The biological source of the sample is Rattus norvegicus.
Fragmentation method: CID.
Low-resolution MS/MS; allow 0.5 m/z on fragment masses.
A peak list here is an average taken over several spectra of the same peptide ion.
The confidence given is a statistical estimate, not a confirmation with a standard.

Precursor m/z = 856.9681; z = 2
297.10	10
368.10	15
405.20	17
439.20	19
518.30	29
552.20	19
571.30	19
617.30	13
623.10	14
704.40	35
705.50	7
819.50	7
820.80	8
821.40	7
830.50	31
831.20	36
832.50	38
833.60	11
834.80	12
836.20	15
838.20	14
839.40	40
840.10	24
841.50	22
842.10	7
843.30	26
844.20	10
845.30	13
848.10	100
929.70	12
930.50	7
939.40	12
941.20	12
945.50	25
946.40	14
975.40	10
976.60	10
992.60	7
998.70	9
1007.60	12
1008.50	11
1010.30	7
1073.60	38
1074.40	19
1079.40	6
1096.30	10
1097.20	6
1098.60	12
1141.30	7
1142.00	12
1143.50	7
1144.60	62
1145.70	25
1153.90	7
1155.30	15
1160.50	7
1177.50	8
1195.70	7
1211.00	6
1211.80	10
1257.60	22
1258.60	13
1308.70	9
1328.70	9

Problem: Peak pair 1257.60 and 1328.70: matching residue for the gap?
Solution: Spacing 71.10 -> alanine (A), residue mass 71.04.

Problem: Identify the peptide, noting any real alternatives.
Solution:
* QGQAALAQLQSVLTER (99%)

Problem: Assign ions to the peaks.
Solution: 297.10 b3-NH3, 368.10 b4-NH3, 405.20 y3, 439.20 b5-NH3, 518.30 y4, 552.20 b6-NH3, 617.30 y5, 704.40 y6, 705.50 y6 iso1, 832.50 y7, 833.60 y7 iso1, 848.10 p-H2O 2+, 945.50 y8, 946.40 y8 iso1, 992.60 b10-NH3, 1073.60 y9, 1074.40 y9 iso1, 1079.40 b11-NH3, 1144.60 y10, 1145.70 y10 iso1, 1177.50 b12-H2O, 1195.70 b12, 1257.60 y11, 1258.60 y11 iso1, 1308.70 b13, 1328.70 y12